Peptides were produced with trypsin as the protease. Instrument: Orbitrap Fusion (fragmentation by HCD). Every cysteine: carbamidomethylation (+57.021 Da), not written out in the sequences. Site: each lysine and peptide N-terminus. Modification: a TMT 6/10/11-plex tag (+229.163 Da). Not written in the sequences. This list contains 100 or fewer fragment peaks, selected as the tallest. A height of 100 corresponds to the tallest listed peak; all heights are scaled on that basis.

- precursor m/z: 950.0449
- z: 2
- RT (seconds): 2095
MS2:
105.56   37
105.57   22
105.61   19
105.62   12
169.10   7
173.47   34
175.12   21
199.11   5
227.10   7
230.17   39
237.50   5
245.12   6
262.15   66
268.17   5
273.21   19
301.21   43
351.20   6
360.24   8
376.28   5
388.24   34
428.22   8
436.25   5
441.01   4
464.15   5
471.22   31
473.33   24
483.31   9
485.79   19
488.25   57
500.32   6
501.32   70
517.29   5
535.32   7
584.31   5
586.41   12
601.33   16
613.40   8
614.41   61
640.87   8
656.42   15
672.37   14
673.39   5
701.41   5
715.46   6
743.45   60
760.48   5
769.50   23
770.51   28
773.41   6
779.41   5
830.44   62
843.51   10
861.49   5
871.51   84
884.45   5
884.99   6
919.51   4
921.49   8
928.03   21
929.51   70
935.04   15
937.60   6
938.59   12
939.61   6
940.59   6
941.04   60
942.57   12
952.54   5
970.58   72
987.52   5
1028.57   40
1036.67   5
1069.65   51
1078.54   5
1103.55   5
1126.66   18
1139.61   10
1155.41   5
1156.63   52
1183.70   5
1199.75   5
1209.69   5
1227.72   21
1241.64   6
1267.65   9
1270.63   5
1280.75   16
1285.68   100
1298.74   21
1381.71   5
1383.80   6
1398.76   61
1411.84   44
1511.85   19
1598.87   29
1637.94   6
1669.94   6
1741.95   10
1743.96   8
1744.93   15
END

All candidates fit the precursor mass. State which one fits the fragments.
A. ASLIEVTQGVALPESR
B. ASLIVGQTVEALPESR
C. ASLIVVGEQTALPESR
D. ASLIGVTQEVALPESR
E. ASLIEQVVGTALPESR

Option: E; peptide: ASLIEQVVGTALPESR. Match counts for b and y ions: 19 for A, 18 for B, 19 for C, 18 for D and 25 for E.

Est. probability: 0.99
Marked peaks: 175.12 -> y1; 199.11 -> internal PE-CO; 227.10 -> internal PE; 230.17 -> cleaved tag; 245.12 -> y2-NH3; 262.15 -> y2; 273.21 -> a1; 301.21 -> b1; 360.24 -> a2; 388.24 -> b2; 471.22 -> y4-NH3; 473.33 -> a3; 483.31 -> b3-H2O; 488.25 -> y4; 501.32 -> b3; 584.31 -> y5-NH3; 601.33 -> y5; 614.41 -> b4; 672.37 -> y6; 743.45 -> b5; 830.44 -> y8; 843.51 -> a6; 871.51 -> b6; 929.51 -> y9; 941.04 -> prec-H2O 2+; 970.58 -> b7; 1028.57 -> y10; 1069.65 -> b8; 1126.66 -> b9; 1139.61 -> y11-NH3; 1156.63 -> y11; 1227.72 -> b10; 1280.75 -> b11-H2O; 1285.68 -> y12; 1398.76 -> y13; 1411.84 -> b12; 1511.85 -> y14; 1598.87 -> y15; 1637.94 -> b14